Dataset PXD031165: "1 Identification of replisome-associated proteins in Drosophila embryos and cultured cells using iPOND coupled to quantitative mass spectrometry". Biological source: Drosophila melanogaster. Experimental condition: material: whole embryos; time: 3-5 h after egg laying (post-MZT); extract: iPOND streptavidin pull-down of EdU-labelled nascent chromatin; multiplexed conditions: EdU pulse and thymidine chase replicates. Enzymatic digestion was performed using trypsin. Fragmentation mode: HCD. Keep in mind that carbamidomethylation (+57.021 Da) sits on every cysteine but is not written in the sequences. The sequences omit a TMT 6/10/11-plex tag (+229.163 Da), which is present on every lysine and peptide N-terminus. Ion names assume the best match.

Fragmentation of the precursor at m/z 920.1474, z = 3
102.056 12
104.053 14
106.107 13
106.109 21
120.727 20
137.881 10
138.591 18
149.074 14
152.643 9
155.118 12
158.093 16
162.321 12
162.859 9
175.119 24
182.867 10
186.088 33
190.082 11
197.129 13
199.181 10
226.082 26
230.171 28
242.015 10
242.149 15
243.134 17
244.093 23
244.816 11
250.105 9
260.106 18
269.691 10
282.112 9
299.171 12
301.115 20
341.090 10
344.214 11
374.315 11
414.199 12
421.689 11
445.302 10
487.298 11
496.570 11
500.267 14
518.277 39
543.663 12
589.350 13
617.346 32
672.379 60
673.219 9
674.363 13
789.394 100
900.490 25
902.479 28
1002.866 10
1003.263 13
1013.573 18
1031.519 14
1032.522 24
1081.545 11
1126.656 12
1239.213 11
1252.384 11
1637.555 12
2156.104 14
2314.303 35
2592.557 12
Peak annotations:
175.119: y1
487.298: y4
672.379: y6
900.490: y8
1013.573: y9
1126.656: y10
344.214: b1
518.277: b3
617.346: b4
674.363: b5
789.394: b6
902.479: b7
1031.519: b8
158.093: y1-NH3
500.267: b3-H2O
589.350: a4
299.171: internal GQI
301.115: internal DGQ
414.199: internal LDGQ
102.056: imm(E)
104.053: imm(M)
230.171: cleaved tag
Candidate: NSSVGDLENEVMQLILDGQIQAR (99%)
Mods: only the fixed ones | Cleavages seen: 13 of 22 | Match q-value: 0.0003 | Protein: COP9 signalosome complex subunit 1b (CSN1b, Q9VVU5) | Position in protein: 423-445 | Organism: Drosophila melanogaster | Measured neutral mass: 2757.420 Da | Termini: one end was not made by the enzyme